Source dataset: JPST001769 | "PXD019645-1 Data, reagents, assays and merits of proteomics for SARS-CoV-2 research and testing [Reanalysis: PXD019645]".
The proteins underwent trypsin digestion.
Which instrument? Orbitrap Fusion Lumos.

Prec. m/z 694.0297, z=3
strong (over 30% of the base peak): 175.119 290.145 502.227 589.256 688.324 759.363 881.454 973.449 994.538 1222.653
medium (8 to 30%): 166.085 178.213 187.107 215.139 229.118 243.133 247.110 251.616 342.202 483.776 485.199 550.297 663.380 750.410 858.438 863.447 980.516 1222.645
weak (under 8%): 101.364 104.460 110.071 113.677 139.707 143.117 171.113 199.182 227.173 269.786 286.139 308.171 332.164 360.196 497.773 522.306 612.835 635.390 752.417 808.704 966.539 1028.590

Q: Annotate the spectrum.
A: immonium H = 110.071 | int LG-CO = 143.117 | int LG = 171.113 | y1 = 175.119 | int VS = 187.107 | int LL-CO = 199.182 | a2 = 215.139 | int LL = 227.173 | int LD = 229.118 | b2 = 243.133 | y4^2 = 251.616 | int DVA = 286.139 | y2 = 290.145 | int LGH = 308.171 | int LSM = 332.164 | int LLD = 342.202 | y4-NH3 = 485.199 | b9^2 = 497.773 | y4 = 502.227 | a5 = 522.306 | b5 = 550.297 | y5 = 589.256 | a6 = 635.390 | b6 = 663.380 | y6 = 688.324 | b7 = 750.410 | y7 = 759.363 | y8 = 858.438 | b8-H2O = 863.447 | b8 = 881.454 | a9 = 966.539 | y9 = 973.449 | b9 = 994.538 | b11 = 1222.653

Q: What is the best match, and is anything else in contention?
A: LELGHLSMLLDVAVSPDDR
Certainty: confident

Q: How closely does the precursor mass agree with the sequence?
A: m/z calculated: 694.0296. Resulting error: +0.1 ppm.